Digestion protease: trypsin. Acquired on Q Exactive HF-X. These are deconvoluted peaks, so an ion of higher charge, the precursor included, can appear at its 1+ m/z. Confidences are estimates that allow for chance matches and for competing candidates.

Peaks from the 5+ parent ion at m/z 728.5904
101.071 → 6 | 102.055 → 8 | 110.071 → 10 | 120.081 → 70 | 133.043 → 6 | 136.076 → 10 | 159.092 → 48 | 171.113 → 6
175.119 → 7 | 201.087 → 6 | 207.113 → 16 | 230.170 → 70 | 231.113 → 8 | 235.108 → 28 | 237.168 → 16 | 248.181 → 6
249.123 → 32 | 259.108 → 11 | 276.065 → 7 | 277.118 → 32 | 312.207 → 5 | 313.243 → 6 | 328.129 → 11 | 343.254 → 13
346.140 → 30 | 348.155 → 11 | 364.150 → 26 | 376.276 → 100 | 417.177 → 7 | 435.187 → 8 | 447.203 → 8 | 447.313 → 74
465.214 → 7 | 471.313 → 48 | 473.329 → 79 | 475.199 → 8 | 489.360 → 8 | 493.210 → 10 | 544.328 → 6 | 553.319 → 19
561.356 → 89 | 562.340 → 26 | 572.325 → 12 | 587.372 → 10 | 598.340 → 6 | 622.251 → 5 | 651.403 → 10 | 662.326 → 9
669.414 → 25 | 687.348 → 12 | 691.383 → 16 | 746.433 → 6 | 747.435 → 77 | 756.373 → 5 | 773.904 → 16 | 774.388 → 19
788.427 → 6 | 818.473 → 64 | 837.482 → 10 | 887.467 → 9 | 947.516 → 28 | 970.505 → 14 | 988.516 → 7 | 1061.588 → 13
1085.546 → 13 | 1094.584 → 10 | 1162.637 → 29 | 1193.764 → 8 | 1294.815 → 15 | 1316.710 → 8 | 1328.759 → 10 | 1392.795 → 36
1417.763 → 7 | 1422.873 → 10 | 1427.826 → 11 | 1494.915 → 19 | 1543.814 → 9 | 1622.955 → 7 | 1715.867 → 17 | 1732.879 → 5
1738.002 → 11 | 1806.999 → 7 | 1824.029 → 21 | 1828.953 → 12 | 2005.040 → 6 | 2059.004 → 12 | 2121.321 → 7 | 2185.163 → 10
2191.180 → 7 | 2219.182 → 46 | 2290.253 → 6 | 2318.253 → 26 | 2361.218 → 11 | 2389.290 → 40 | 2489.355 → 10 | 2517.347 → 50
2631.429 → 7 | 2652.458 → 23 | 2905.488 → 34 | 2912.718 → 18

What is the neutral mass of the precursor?
3637.916 Da [(m/z − 1.00728) × 5].

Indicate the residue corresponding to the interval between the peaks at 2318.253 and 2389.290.
It works out to 71.037, which fits alanine (A) (residue mass 71.037).

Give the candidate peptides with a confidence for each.
(+229.16)-ESK(+229.16)EETPGTEWEK(+229.16)VAQLC(+57.02)DFNPK(+229.16) (confidence 0.99)

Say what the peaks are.
101.071 immonium Q, 102.055 immonium E, 120.081 immonium F, 133.043 immonium C(cam), 159.092 immonium W, 230.170 whole tag, 237.168 y2++, 376.276 y1, 417.177 int(TEW), 473.329 y2, 587.372 y3, 773.904 b10++, 1061.588 b5, 1162.637 b6, 1316.710 b8, 1417.763 b9, 1715.867 b11-NH3, 1732.879 b11, 2191.180 a13, 2219.182 b13, 2290.253 a14, 2318.253 b14, 2389.290 b15, 2489.355 a16, 2517.347 b16, 2905.488 b19

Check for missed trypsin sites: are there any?
Uncut after K3 and K13; total 2.

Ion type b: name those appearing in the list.
b5, b6, b8, b9, b10, b11, b13, b14, b15, b16 and b19.